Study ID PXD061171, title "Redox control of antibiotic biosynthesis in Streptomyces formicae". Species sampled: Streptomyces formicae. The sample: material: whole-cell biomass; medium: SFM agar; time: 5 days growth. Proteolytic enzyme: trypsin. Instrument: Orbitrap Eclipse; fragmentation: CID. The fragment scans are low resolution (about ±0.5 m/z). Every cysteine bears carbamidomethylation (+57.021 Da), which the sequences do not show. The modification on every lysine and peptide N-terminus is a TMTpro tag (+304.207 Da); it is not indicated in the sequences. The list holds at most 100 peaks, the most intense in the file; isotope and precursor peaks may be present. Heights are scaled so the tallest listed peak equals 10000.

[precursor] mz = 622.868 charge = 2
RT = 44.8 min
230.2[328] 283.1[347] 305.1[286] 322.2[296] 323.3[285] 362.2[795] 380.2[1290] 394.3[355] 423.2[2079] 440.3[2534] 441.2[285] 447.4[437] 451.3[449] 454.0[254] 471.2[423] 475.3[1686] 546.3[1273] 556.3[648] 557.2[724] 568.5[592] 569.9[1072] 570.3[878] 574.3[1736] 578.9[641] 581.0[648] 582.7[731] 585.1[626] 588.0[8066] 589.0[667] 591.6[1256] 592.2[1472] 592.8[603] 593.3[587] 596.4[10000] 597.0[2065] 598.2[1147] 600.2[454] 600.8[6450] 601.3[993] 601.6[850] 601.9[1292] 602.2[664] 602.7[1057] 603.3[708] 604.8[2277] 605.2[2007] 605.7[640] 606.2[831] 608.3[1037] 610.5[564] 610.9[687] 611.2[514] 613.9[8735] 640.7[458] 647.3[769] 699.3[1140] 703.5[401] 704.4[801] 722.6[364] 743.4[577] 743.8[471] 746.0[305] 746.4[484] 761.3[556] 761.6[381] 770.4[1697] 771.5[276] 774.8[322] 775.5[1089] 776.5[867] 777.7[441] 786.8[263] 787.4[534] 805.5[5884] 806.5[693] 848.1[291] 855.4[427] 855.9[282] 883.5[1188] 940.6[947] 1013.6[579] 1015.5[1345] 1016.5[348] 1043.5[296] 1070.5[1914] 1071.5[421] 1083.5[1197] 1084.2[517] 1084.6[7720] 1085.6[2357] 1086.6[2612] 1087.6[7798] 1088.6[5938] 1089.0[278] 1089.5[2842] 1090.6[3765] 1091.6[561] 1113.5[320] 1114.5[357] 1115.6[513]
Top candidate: GLATGTPPAR
Probability: 99%
Lower-ranked matches: none
Mods: only the fixed ones; Formula: C48[13C]7H94N14[15N]2O16; Intensity explained: 24%; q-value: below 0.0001; Protein: Lipase/acylhydrolase, putative (KY5_1152c, A0A291Q330); Location: 228-237; Organism: Streptomyces formicae; Precursor neutral mass: 1243.721 Da
What each peak is: b1 (362.2); y4-NH3 (423.2); y4 (440.3); y4 isotope (441.2); a2 (447.4); b2 (475.3); b3 (546.3); y6 (598.2); precursor-H2O++ (613.9); b4 (647.3); y7 (699.3); b5 (704.4); y8 (770.4); y8 isotope (771.5); b6-H2O (787.4); b6 (805.5); b6 isotope (806.5); y9 (883.5); b9 (1070.5); b9 isotope (1071.5)